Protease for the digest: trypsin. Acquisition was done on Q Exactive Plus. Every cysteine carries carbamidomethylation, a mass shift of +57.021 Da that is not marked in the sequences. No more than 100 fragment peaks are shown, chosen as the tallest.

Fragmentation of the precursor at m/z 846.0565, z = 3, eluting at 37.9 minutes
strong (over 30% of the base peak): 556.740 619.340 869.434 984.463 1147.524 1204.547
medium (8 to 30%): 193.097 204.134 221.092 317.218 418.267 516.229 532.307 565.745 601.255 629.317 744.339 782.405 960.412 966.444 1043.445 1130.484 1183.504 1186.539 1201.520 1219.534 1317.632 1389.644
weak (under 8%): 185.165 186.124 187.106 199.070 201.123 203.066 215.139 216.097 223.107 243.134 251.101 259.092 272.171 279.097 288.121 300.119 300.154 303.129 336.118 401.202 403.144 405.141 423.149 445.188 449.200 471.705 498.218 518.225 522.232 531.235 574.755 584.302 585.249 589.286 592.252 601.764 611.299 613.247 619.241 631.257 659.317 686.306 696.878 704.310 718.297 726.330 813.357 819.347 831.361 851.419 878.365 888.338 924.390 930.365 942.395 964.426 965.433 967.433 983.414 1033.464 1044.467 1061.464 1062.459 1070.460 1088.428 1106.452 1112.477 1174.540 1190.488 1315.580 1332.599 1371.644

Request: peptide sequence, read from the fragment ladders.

Precursor: m/z 846.0565; charge: 3+; neutral mass: 2535.148 Da.

Take water plus a proton (19.018) as the start and read the y series from the C-terminus:
y2 204.134: +185.116 = a gap that may be G + K (this step gives no order)
y3 317.218: +113.084 = L/I
y4 418.267: +101.049 = T
y5 532.307: +114.040 = N
y6 619.340: +87.033 = S
y7 782.405: +163.065 = Y
y8 869.434: +87.029 = S
y9 984.463: +115.029 = D
y10 1147.524: +163.061 = Y
y11 1204.547: +57.023 = G
y12 1317.632: +113.085 = L/I
Gap from the last y ion to MH+: 1218.52 = residues not identified by this step

b series, read from the N-terminus, beginning at a proton (1.007):
b(n) 300.154: +299.147 = a gap that may be L/I + W (this step gives no order)
b(n) 401.202: +101.048 = T
b(n) 516.229: +115.027 = D
b(n) 629.317: +113.088 = L/I
b(n) 744.339: +115.022 = D
b(n) 831.361: +87.022 = S
b(n) 960.412: +129.051 = E
b(n) 1061.464: +101.052 = T
b(n) 1219.534: +158.070 = a gap that may be A + S, or G + T (this step gives no order)
b(n) 1389.644: +170.110 = a gap that may be A + V, or G + L/I (this step gives no order)

Reading, N- to C-terminus: <gap 299.147>TDLDSET<gap 158.070>LGYDSYSNTL<gap 185.116> (unresolved stretches are given as masses). Mass does not tell L from I, so L stands for either.

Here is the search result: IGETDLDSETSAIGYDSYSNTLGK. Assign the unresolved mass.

The gap of 299.147 is IGE, calculated 299.148.
The gap of 158.070 is SA, calculated 158.069.
The gap of 185.116 is GK, calculated 185.116.
The whole peptide comes to 2535.150 Da, against 2535.148 measured.

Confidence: firm, 99%
What each peak is:
186.124 y2-H2O
187.106 y2-NH3
193.097 int GY-CO
201.123 y4-NH3++
203.066 int DS
204.134 y2
215.139 int TL
216.097 int NT
221.092 int GY
223.107 int SY-CO
251.101 int SY
279.097 int YD
288.121 int GET
300.154 b3
303.129 int SNT
317.218 y3
336.118 int GYD
401.202 b4
403.144 int GETD
418.267 y4
423.149 int GYDS
449.200 int IGYD
498.218 b5-H2O
516.229 b5
532.307 y5
611.299 b6-H2O
619.340 y6
629.317 b6
659.317 y12++
726.330 b7-H2O
744.339 b7
782.405 y7
813.357 b8-H2O
831.361 b8
851.419 y8-H2O
869.434 y8
942.395 b9-H2O
960.412 b9
966.444 y9-H2O
967.433 y9-NH3
984.463 y9
1033.464 a10
1043.445 b10-H2O
1061.464 b10
1130.484 b11-H2O
1147.524 y10
1186.539 y11-H2O
1201.520 b12-H2O
1204.547 y11
1219.534 b12
1317.632 y12
1389.644 b14